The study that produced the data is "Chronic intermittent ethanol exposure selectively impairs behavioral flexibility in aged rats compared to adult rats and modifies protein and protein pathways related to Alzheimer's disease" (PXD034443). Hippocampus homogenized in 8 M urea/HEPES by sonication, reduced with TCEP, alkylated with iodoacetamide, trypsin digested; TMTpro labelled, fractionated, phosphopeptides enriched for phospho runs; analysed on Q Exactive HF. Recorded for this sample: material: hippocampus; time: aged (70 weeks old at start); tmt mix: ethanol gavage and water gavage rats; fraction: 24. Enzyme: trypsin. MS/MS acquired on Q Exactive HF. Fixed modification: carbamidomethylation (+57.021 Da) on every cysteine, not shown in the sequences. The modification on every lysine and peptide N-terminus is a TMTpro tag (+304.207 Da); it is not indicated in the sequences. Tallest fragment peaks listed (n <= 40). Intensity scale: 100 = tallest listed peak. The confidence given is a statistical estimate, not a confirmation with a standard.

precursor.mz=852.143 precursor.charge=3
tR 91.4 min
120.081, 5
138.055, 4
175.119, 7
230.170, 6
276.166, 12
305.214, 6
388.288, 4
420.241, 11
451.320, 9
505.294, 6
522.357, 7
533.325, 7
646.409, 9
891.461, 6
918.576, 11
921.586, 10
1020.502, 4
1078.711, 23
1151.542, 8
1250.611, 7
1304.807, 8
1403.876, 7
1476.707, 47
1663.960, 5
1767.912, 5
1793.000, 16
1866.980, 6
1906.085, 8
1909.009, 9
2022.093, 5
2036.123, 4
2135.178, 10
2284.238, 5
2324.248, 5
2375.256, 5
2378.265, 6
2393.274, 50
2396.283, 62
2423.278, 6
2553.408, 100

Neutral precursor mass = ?
The expression (m/z − 1.00728) × 3 evaluates to 2553.407 Da.

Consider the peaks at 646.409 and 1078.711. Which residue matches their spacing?
The distance between the peaks is 432.302, which fits the residue mass of lysine (K) with a TMTpro tag, 432.302.

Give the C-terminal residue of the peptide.
Arginine, i.e. R.

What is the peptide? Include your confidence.
DILKPEVMEEIMLETR
How sure: confident, 99%
Also possible: none

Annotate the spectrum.
175.119 [y1], 276.166 [y2], 305.214 [whole tag], 420.241 [b1], 533.325 [b2], 646.409 [b3], 891.461 [y7], 1020.502 [y8], 1078.711 [b4], 1151.542 [y9], 1250.611 [y10], 1304.807 [b6], 1403.876 [b7], 1476.707 [y12], 1663.960 [b9], 1793.000 [b10], 1906.085 [b11], 1909.009 [y13], 2022.093 [y14], 2135.178 [y15]